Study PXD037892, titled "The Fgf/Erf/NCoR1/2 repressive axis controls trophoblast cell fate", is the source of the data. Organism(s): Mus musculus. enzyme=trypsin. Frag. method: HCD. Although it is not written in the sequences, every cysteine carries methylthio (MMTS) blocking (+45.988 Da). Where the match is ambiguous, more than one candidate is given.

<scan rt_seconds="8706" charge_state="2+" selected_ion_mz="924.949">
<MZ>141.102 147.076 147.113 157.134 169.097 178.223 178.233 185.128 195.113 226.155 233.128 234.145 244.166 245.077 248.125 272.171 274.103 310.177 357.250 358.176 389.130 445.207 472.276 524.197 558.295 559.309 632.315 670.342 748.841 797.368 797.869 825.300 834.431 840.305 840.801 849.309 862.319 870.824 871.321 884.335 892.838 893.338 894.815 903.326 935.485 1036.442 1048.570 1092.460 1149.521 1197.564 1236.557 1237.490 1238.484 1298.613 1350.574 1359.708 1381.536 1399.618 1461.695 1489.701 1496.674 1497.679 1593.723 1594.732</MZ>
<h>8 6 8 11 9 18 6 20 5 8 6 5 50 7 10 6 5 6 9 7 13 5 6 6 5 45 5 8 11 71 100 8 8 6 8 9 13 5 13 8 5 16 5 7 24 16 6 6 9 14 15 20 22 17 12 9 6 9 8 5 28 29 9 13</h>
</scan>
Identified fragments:
m/z 797.869: y14^2+ 13C
m/z 797.368: y14^2+
m/z 244.166: y2
m/z 1497.679: y13 13C
m/z 1496.674: y13
m/z 185.128: b2
m/z 1036.442: y9
m/z 1236.557: y11
m/z 1594.732: y14 13C
m/z 157.134: a2
m/z 748.841: y13^2+
m/z 357.250: y3
m/z 1149.521: y10
m/z 1593.723: y14
m/z 1399.618: y12
m/z 147.113: y1
m/z 226.155: y2-H2O
m/z 358.176: int PPY
m/z 472.276: y4
m/z 558.295: int PPYSL
m/z 445.207: int PPYS
Peptide call: AIAPPYSLCQTGEDLPK
Certainty: confident
Competing matches: nothing close
Modified residues: only the fixed ones | Calculated mass: 1847.8798 Da | Bond coverage: 11 of 16 | From protein: OTU domain-containing protein 4 (Otud4, B2RRE7) | Position in protein: 673-689 | Protein's organism: Mus musculus | Observed mass: 1847.883 Da